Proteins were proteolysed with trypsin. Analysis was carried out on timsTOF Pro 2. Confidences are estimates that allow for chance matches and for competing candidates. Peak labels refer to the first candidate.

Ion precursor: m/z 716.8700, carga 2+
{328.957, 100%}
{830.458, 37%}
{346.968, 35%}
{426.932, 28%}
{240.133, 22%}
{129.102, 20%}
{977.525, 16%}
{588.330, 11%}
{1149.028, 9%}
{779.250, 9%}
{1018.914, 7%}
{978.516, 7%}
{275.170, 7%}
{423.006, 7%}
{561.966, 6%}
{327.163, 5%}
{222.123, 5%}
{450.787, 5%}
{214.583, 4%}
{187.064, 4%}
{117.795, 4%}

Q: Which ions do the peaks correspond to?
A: y1-H2O at 129.102; b2-H2O at 222.123; b2 at 240.133; y3 at 275.170; b3 at 327.163; y6 at 588.330; y8 at 830.458; y9 at 977.525

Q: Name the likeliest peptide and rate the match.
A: [Gln->pyro-Glu]-QKSEFLEALEGAK, probability 0.99

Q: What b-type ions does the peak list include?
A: b2 and b3.